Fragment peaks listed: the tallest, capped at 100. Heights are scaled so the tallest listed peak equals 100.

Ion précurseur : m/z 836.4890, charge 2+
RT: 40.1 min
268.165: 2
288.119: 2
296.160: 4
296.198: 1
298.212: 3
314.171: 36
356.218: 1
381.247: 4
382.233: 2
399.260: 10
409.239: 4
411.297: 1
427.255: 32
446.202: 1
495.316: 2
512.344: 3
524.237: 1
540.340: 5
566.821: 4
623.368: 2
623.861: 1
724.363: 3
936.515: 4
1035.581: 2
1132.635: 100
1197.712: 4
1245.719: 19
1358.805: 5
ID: EALIIPVVITVYADR
Estimated confidence: 99%
PTMs: none; Elemental formula: C78H130N18O22; Error: +1.6 ppm; Explained intensity: 91%; Protein match: Large ribosomal subunit protein uL11 (rplK, Q1D7U7); Taxon: Myxococcus xanthus
Peak identities: y10 = 1132.635; b3 = 314.171; b4 = 427.255; y11 = 1245.719; a4 = 399.260; b5 = 540.340; y12 = 1358.805; b3-H2O = 296.160; y10++ = 566.821; y8 = 936.515; a5 = 512.344; y6 = 724.363; internal-ALI = 298.212; y11++ = 623.368; y9 = 1035.581; internal-PVV = 296.198; internal-ALII = 411.297

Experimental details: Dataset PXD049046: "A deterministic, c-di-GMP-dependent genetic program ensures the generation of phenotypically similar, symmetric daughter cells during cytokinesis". The sample material stems from Myxococcus xanthus. The study asks how the diguanylate cyclase DmxA is recruited to the cell division site in Myxococcus xanthus and how its cytokinesis-timed c-di-GMP burst yields phenotypically similar daughter cells. Proximity labelling with miniTurbo-tagged baits (DmxA, FtsK) versus an sfGFP-miniTurbo control was used in cephalexin-treated cells to find divisome partners. Sample conditions: material: cells; treatment: biotin 100 µM and cephalexin 35 µg/ml; time: 4 h; medium: 1% CTT liquid medium; extract: streptavidin enrichment of biotinylated proteins, on-bead tryptic digest. Protein digestion was performed with trypsin. Instrument: Orbitrap Exploris 480; fragmentation: HCD.